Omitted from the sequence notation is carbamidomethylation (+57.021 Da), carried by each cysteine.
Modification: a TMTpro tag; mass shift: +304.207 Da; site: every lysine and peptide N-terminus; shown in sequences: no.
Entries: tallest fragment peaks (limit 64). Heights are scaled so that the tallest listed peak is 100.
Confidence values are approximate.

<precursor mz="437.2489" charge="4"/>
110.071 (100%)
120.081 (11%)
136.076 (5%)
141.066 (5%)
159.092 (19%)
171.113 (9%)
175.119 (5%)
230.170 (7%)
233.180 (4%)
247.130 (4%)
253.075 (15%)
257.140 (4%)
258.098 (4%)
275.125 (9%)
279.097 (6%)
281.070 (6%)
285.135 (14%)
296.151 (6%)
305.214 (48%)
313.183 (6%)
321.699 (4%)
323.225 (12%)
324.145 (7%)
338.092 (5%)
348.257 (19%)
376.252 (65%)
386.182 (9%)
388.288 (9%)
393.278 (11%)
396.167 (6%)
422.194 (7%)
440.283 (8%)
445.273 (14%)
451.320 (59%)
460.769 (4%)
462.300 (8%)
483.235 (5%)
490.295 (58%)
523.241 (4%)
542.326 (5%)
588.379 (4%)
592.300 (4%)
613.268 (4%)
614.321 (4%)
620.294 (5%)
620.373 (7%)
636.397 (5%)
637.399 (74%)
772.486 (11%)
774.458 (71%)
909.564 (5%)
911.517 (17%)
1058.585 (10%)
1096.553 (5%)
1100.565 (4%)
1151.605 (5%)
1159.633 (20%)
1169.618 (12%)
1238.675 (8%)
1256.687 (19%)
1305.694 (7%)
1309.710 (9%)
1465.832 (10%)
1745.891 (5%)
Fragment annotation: y1 451.320, y2 637.399, y3 774.458, y4 911.517, y5 1058.585, y6 1159.633, y7 1256.687, b1 376.252, b2 490.295, y2-NH3 620.373, y7-H2O 1238.675, a1 348.257, a2 462.300, int HH-CO 247.130, int FH-CO 257.140, int HH 275.125, int FH 285.135, int HW-CO 296.151, int HW 324.145, int TFH 386.182, int FHH 422.194, int PTFH 483.235, int TFHH 523.241, int PTFHH 620.294, imm H 110.071, imm F 120.081, imm W 159.092, whole tag 305.214
Rank 1: ANPTFHHWK
Assignment confidence: 99%
Modifications: only the fixed ones
Mass error: +0.4 ppm
Explained intensity: 74%
Species: Rattus norvegicus
Neutral mass: 1744.966 Da
Residues the ladder does not order: none

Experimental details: Source organism: Rattus norvegicus. Experimental condition: material: hippocampus; time: young adult (8 weeks old at start); tmt mix: ethanol gavage and water gavage rats; fraction: 13. Proteolysis was carried out with trypsin. The peptides were measured on Q Exactive HF.